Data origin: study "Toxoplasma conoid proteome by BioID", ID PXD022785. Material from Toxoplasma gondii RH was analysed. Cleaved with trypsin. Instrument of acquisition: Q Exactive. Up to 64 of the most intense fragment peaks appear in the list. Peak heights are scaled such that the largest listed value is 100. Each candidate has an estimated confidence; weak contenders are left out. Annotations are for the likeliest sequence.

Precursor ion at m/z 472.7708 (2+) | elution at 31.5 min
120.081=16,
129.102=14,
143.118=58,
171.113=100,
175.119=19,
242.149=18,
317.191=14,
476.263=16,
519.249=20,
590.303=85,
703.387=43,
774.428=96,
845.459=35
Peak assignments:
175.12	y1 +R
476.26	y4 +MLG
590.30	y5 +N
703.39	y6 +L
774.43	y7 +A
845.46	y8 +A
171.11	b2 +VA
242.15	b3 +A
143.12	a2
Candidate sequences:
1. VAALNMLGR (confidence 99%)
Chemical formula: C40H73N13O11S
Precursor error: -0.3 ppm
Share of listed intensity explained: 88%
Cleavages seen: 6 of 8
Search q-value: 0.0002
Protein: Pyridine nucleotide-disulfide oxidoreductase domain-containing protein (TGRH88_023030, A0A7J6KHS7)
Position in protein: 522-530
Protein's organism: Toxoplasma gondii
Observed mass: 943.527 Da
Order taken from the database: M6-G8